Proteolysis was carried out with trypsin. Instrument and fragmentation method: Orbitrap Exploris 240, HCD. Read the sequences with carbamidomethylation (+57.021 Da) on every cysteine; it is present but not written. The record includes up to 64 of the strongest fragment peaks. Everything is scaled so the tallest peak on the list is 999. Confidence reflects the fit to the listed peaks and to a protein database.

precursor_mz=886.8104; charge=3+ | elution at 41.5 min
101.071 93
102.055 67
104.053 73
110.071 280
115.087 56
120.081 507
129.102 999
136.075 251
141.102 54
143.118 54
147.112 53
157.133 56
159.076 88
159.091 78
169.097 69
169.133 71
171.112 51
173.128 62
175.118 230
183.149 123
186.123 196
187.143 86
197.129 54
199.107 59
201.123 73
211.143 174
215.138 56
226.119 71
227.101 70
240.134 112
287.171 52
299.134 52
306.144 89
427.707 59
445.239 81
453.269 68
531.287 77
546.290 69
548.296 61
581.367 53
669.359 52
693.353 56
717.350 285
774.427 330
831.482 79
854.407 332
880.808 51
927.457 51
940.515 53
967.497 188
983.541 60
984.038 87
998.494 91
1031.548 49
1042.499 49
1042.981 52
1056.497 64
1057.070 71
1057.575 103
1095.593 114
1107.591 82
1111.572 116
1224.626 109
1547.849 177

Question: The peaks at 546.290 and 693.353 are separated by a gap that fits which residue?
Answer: The difference is 147.063, which corresponds to phenylalanine (F), residue mass 147.068.

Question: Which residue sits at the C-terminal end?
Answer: Arginine, i.e. R.

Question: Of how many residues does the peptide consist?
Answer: It contains 24 residues.

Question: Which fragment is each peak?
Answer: y1 +R at 175.118 | y4 +LQD at 531.287 | y6 +GE at 717.350 | y7 +H at 854.407 | y7^2 at 427.707 | y8 +L at 967.497 | y9 +K at 1095.593 | y9^2 at 548.296 | y10 +E at 1224.626 | y11^2 +I at 669.359 | y13 +PL at 1547.849 | y13^2 at 774.427 | y17^2 at 983.541 | y18^2 +F at 1057.070 | y19^2 +T at 1107.591 | b2 +TG at 159.076 | b5 +TGK at 445.239 | b6 +T at 546.290 | b7 +F at 693.353 | b9 +SF at 927.457 | b10 +A at 998.494 | b11 +I at 1111.572 | b4-18 at 299.134 | precursor-18^3 at 880.808 | internal-IP-28 at 183.149 | internal-GK at 186.123 | internal-IP at 211.143 | internal-TGK at 287.171 | internal-SFA at 306.144 | internal-PLIE at 453.269 | internal-PLIEK at 581.367 | immonium Q at 101.071 | immonium E at 102.055 | immonium H at 110.071 | immonium F at 120.081 | y17^2 M+1 at 984.038 | y18^2 M+1 at 1057.575

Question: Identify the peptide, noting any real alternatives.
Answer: TGTGKTFSFAIPLIEKLHGELQDR
Est. probability: 0.99

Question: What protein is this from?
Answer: Nucleolar RNA helicase 2 (DDX21, Q9NR30), residues 232 to 255.

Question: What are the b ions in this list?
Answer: b2, b5, b6, b7, b9, b10 and b11.